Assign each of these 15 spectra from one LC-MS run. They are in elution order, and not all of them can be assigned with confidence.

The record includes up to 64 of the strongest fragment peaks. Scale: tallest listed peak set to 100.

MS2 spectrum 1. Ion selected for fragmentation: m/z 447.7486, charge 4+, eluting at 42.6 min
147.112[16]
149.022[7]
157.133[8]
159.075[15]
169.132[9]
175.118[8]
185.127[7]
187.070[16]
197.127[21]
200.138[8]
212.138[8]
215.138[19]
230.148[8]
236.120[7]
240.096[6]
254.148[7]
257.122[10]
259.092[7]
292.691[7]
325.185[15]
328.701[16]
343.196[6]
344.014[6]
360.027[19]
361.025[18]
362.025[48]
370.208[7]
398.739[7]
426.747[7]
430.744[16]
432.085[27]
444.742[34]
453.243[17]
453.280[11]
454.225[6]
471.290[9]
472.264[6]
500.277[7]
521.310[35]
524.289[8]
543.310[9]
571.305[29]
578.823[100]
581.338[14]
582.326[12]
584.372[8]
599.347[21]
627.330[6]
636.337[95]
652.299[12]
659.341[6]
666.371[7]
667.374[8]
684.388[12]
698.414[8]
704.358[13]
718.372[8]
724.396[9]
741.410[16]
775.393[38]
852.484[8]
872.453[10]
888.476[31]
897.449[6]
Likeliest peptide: no confident match

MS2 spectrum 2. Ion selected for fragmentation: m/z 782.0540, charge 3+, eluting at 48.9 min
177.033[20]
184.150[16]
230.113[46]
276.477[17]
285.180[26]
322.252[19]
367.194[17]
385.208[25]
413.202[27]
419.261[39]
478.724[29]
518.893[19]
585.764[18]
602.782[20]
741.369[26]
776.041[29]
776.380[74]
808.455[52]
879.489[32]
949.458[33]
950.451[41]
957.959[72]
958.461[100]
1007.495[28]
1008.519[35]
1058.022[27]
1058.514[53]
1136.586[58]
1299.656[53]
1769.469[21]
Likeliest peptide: QTTVSNSQQAYQEAFEISK[Carbamidomethyl]K (0.35)
Assignments: 230.113 b2, 413.202 b4-NH3, 419.261 y3, 741.369 y12-NH3(2+), 776.041 precursor-H2O(3+), 776.380 precursor-NH3(3+), 808.455 y6, 879.489 y7, 949.458 y16-NH3(2+), 957.959 y16(2+), 958.461 y16(2+) M+1, 1007.495 y17(2+), 1058.022 y18(2+), 1058.514 y18(2+) M+1, 1136.586 y9, 1299.656 y10

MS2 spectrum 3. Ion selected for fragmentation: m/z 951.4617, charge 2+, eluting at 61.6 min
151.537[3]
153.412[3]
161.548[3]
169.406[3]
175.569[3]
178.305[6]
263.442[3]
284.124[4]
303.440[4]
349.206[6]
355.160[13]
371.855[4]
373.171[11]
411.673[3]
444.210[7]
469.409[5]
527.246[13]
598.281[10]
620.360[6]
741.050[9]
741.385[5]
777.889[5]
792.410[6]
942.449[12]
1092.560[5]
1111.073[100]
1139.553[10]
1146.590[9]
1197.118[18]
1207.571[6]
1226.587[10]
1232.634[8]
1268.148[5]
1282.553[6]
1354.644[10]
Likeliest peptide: EAFSLFDK[Carbamidomethyl]DGDGTITTK (0.15); EAFSLFDKD[Carbamidomethyl]GDGTITTK (0.15); EAFSLFDKDGD[Carbamidomethyl]GTITTK (0.05)
Assignments, taking the likeliest candidate: 349.206 y3, 620.360 y6, 777.889 y14(2+), 792.410 y8, 942.449 precursor-H2O(2+), 1092.560 y10, 1207.571 y11, 1282.553 b11, 1354.644 y12

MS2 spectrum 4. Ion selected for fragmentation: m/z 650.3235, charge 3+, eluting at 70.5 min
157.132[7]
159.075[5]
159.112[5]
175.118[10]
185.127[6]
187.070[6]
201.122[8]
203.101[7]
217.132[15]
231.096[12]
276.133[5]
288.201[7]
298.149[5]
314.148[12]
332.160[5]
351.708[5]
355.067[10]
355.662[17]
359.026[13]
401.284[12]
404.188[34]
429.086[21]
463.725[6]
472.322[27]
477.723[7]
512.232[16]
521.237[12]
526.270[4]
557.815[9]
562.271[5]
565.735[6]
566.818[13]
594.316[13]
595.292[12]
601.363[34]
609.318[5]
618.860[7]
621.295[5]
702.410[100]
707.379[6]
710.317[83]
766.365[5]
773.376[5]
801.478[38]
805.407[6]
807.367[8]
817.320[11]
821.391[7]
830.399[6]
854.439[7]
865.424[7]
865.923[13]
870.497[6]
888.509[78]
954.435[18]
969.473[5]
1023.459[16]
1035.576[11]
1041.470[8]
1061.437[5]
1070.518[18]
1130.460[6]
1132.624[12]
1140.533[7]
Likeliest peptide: RP[Oxidation]SANC[Carbamidomethyl]DPFSVTEALIR (0.55)
Assignments: 157.132 internal AL-CO, 159.075 internal SA, 175.118 y1, 185.127 internal AL, 201.122 internal VT, 203.101 internal TE-CO, 231.096 internal TE, 288.201 y2, 314.148 internal PFS-H2O, 332.160 internal PFS, 351.708 y6(2+), 401.284 y3, 472.322 y4, 557.815 y10-H2O(2+), 565.735 b10-H2O(2+), 566.818 y10(2+), 601.363 y5, 702.410 y6, 801.478 y7, 817.320 b7, 870.497 y8-H2O, 888.509 y8, 1035.576 y9, 1061.437 b9, 1130.460 b10-H2O, 1132.624 y10

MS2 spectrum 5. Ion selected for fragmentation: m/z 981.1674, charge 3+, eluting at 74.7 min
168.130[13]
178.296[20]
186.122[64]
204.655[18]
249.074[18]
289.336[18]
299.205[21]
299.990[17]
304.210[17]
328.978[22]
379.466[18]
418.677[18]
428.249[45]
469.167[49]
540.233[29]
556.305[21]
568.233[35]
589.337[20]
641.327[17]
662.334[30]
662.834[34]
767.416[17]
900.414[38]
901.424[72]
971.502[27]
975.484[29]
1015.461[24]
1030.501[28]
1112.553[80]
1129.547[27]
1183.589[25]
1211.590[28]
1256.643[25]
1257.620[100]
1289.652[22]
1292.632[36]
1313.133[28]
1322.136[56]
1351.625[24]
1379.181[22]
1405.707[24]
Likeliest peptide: [Carbamidomethyl]-KIEPELDGSAQVTSHDASTNGLINFIK (0.25); K[Carbamidomethyl]IEPELDGSAQVTSHDASTNGLINFIK (0.10)
Assignments, taking the likeliest candidate: 186.122 b1, 299.205 b2, 428.249 b3, 589.337 y11(2+), 662.834 b12(2+), 767.416 b6, 975.484 precursor-NH3(3+), 1030.501 y20(2+), 1257.620 y24(2+), 1313.133 y25-H2O(2+), 1322.136 y25(2+)

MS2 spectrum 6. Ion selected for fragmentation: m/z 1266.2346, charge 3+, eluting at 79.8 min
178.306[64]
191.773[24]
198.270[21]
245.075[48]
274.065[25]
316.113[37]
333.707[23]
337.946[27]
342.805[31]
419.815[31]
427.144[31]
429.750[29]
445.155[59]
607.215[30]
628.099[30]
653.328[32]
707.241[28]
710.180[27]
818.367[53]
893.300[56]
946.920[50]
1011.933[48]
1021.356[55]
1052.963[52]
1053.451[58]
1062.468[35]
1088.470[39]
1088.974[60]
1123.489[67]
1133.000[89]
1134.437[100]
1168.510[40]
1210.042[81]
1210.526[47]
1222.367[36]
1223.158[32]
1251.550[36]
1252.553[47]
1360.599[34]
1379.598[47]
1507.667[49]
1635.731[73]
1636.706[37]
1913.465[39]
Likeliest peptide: AAC[Carbamidomethyl]EQLH[Carbamidomethyl]QQQQQQQEETAAATLLLQGEEEGEED (0.20); AAC[Carbamidomethyl]E[Carbamidomethyl]QLHQQQQQQQEETAAATLLLQGEEEGEED (0.05)
Assignments, taking the likeliest candidate: 245.075 y2-H2O, 316.113 internal GEE, 445.155 internal GEEE, 707.241 y6, 818.367 b13(2+), 893.300 y8, 946.920 b15(2+), 1021.356 y9, 1052.963 b17-H2O(2+), 1053.451 b17-NH3(2+), 1088.470 b18-H2O(2+), 1088.974 b18-NH3(2+), 1123.489 b9, 1133.000 b19(2+), 1134.437 y10, 1168.510 b20(2+), 1210.042 b21-H2O(2+), 1210.526 b21-NH3(2+), 1251.550 b10, 1252.553 b10 M+1, 1360.599 y12, 1379.598 b11, 1507.667 b12, 1635.731 b13

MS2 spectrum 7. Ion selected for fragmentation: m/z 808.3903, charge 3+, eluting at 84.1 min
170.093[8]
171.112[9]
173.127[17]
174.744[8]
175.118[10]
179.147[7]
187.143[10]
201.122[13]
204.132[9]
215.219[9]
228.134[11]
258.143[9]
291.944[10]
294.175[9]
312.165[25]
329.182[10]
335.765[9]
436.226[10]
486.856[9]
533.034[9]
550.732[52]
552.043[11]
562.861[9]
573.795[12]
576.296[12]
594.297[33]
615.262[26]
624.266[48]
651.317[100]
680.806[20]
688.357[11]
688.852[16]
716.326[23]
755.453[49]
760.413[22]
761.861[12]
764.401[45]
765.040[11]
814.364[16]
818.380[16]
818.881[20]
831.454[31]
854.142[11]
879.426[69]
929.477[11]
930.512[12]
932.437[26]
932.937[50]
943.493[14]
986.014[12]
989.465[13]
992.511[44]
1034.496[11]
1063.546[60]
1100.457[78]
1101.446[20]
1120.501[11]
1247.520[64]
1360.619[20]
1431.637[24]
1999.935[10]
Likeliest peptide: RTPD[Carbamidomethyl]GTENGDFLALDLGGTNFR (0.15); [Carbamidomethyl]-RTPDGTENGDFLALDLGGTNFR (0.15); RTPDGTE[Carbamidomethyl]NGDFLALDLGGTNFR (0.15)
Assignments, taking the likeliest candidate: 171.112 internal LG, 175.118 y1, 228.134 internal LGG, 329.182 internal LGGT, 436.226 y3, 550.732 b10(2+), 594.297 y5, 615.262 b11-H2O(2+), 624.266 b11(2+), 651.317 y6, 680.806 b12(2+), 716.326 b13(2+), 764.401 y7, 814.364 b7, 879.426 y8, 992.511 y9, 1063.546 y10, 1100.457 b10, 1247.520 b11, 1431.637 b13

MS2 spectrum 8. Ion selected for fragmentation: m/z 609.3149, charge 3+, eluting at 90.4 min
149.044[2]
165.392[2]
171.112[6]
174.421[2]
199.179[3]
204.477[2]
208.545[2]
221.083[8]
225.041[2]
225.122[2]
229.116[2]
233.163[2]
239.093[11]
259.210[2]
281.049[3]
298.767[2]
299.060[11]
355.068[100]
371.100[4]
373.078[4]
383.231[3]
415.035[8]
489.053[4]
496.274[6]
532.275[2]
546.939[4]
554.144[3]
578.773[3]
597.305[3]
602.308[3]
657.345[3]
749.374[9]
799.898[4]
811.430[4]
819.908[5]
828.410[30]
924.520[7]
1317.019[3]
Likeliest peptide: GLGTDEDTIIDIITH[Carbamidomethyl]R (0.30); GLGTDEDTIID[Carbamidomethyl]IITHR (0.10)
Assignments, taking the likeliest candidate: 171.112 b2, 749.374 y12(2+), 799.898 y13(2+), 811.430 y6, 828.410 y14(2+), 924.520 y7

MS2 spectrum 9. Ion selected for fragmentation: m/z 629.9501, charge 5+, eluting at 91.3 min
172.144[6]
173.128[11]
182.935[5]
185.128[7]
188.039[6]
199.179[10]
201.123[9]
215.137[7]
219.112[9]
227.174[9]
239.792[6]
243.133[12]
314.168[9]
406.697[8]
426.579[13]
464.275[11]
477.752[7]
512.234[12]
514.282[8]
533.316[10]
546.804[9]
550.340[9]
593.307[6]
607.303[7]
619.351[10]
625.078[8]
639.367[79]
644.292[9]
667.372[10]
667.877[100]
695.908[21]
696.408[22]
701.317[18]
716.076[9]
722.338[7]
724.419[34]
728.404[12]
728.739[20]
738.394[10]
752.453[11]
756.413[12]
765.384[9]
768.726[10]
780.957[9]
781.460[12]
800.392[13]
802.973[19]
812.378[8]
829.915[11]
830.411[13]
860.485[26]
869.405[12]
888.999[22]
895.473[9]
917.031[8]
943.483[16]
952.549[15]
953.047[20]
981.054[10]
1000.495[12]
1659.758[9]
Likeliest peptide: [Carbamidomethyl]-KEGNASGVSLLEALDTILPPTRPTDKPLR (0.15); K[Carbamidomethyl]EGNASGVSLLEALDTILPPTRPTDKPLR (0.05); KE[Carbamidomethyl]GNASGVSLLEALDTILPPTRPTDKPLR (0.05)
Assignments, taking the likeliest candidate: 314.168 internal LEA, 426.579 y11(3+), 464.275 y12(3+), 533.316 y9-H2O(2+), 639.367 y11(2+), 644.292 b6, 695.908 y12(2+), 696.408 y12(2+) M+1, 701.317 b7, 716.076 y19(3+), 752.453 y13(2+), 800.392 b8, 802.973 y14(2+), 860.485 y15(2+), 869.405 b9-H2O, 917.031 y16(2+), 952.549 y17(2+), 953.047 y17(2+) M+1, 1000.495 b10

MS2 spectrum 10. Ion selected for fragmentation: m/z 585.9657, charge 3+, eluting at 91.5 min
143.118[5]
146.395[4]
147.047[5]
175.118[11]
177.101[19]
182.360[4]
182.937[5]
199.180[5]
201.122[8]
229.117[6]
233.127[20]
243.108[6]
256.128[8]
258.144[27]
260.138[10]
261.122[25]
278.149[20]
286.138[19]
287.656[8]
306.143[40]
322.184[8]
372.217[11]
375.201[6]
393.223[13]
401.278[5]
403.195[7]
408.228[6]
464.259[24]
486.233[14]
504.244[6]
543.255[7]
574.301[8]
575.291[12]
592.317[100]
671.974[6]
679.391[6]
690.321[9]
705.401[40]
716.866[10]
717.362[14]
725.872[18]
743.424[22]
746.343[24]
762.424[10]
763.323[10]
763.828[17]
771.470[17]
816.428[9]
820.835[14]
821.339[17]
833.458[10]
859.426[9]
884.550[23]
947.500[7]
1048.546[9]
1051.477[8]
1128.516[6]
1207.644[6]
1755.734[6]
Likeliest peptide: [Carbamidomethyl]-FTPGTFTNQIQAAFR (0.70)
Assignments: 175.118 y1, 177.101 a1, 243.108 internal NQ, 256.128 internal TPG, 278.149 a2, 306.143 b2, 322.184 y2, 375.201 a3, 393.223 y3, 403.195 b3, 464.259 y4, 504.244 internal PGTFT, 543.255 b5-H2O, 575.291 y5-NH3, 592.317 y5, 690.321 b6-H2O, 705.401 y6, 716.866 y13-H2O(2+), 717.362 y13-NH3(2+), 725.872 y13(2+), 816.428 y7-NH3, 833.458 y7, 947.500 y8, 1048.546 y9, 1051.477 b9

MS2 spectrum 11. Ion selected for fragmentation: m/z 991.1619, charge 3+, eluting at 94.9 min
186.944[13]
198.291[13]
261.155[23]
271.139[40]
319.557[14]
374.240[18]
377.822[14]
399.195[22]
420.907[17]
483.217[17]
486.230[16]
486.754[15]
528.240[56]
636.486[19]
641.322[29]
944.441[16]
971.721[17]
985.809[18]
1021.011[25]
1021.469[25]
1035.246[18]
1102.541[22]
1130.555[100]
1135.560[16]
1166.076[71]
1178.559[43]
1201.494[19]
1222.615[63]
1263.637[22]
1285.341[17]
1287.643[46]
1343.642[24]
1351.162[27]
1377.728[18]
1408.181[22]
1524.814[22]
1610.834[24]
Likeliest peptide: [Carbamidomethyl]-VNQELAGYTGGDVSFIKEDFELQLNK (0.35)
Assignments: 261.155 y2, 271.139 b2, 374.240 y3, 399.195 b3, 528.240 b4, 641.322 b5, 1130.555 y20(2+), 1135.560 y9, 1166.076 y21(2+), 1222.615 y22(2+), 1263.637 y10, 1351.162 y24(2+), 1408.181 y25(2+), 1610.834 y13

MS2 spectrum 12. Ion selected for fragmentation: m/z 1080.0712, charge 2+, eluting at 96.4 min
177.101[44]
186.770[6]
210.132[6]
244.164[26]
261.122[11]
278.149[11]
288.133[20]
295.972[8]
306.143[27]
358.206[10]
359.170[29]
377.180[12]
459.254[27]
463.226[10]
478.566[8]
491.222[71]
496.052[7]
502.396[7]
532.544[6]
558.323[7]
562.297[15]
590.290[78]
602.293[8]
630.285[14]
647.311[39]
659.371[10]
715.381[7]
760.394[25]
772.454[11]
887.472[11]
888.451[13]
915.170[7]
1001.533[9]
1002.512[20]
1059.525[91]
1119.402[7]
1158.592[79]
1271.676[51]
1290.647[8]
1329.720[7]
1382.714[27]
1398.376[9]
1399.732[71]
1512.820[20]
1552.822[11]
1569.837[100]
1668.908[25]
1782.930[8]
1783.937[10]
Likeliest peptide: [Carbamidomethyl]-FTANVGIQIVGDDLTVTNPK (0.65)
Assignments: 177.101 a1, 244.164 y2, 278.149 a2, 288.133 b2-H2O, 306.143 b2, 358.206 y3, 359.170 b3-H2O, 377.180 b3, 459.254 y4, 463.226 a4, 491.222 b4, 558.323 y5, 562.297 a5, 590.290 b5, 630.285 b6-NH3, 647.311 b6, 659.371 y6, 760.394 b7, 772.454 y7, 887.472 y8, 888.451 b8, 1001.533 b9, 1002.512 y9, 1059.525 y10, 1158.592 y11, 1271.676 y12, 1382.714 y13-NH3, 1399.732 y13, 1512.820 y14, 1552.822 y15-NH3, 1569.837 y15, 1668.908 y16

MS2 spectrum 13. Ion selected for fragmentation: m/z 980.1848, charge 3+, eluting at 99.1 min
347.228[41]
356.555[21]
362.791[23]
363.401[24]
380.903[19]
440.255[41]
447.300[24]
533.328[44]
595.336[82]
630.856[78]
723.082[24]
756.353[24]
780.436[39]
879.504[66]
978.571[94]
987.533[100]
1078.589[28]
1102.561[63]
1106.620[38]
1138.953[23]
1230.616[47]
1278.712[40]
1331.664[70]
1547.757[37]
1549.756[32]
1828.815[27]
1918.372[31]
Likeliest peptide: [Carbamidomethyl]-RPLIDQVVQTALSETQDPEEVSVTVK (0.30)
Assignments: 347.228 y3, 440.255 b7(2+), 533.328 y5, 595.336 b10-H2O(2+), 630.856 b11-H2O(2+), 780.436 b6, 879.504 b7, 978.571 b8, 987.533 y9, 1102.561 y10, 1106.620 b9, 1230.616 y11, 1278.712 b11, 1331.664 y12

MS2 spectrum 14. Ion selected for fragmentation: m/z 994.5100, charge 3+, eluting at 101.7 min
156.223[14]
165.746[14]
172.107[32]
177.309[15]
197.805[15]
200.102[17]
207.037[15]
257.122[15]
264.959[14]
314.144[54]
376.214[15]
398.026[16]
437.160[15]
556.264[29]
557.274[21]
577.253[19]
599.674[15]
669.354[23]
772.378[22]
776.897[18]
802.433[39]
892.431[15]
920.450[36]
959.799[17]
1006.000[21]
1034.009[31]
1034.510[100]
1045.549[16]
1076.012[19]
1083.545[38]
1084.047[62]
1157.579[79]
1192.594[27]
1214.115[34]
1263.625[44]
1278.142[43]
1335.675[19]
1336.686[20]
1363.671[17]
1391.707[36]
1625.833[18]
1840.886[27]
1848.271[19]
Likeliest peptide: [Carbamidomethyl]-AAGGIELFVGGIGPDGHIAFNEPGSSLVSR (0.40)
Assignments: 172.107 a2, 200.102 b2, 257.122 b3, 314.144 b4, 556.264 b6, 669.354 b7, 776.897 y15-H2O(2+), 802.433 y8, 920.450 y18(2+), 1034.009 y21(2+), 1083.545 y22(2+), 1084.047 y22(2+) M+1, 1192.594 y11, 1263.625 y12, 1278.142 y25(2+), 1391.707 y28(2+)

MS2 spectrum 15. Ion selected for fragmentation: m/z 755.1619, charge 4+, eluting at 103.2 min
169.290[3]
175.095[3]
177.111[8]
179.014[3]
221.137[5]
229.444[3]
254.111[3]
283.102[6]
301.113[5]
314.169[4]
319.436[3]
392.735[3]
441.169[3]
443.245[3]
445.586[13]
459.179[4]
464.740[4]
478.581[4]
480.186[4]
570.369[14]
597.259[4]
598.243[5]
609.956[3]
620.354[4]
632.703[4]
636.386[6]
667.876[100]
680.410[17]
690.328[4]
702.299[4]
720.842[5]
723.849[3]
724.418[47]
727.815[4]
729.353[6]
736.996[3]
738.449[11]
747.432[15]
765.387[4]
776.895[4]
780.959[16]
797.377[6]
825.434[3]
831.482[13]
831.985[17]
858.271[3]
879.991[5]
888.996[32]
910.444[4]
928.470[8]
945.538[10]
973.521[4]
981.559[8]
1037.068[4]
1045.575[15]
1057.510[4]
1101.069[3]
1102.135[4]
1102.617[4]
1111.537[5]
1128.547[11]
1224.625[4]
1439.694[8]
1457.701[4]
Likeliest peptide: EGNASGVSLLEALDTILPPTRPTDK[Carbamidomethyl]PLR (0.35)
Assignments: 283.102 b3-H2O, 301.113 b3, 314.169 internal LEA, 441.169 b5-H2O, 443.245 internal SLLE, 445.586 y11(3+), 459.179 b5, 570.369 y4, 597.259 b7-H2O, 598.243 b7-NH3, 667.876 y11(2+), 702.299 b8, 724.418 y12(2+), 780.959 y13(2+), 797.377 b9-H2O, 831.482 y14(2+), 831.985 y14(2+) M+1, 879.991 y15-H2O(2+), 888.996 y15(2+), 928.470 b10, 945.538 y16(2+), 1037.068 y18-NH3(2+), 1045.575 y18(2+), 1057.510 b11, 1128.547 b12, 1224.625 b24(2+), 1439.694 b15-H2O, 1457.701 b15

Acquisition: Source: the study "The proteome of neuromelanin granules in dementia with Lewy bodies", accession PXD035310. Organism of origin: Homo sapiens. The proteins had been digested by trypsin. Spectra from Orbitrap Fusion Lumos, fragmentation method HCD.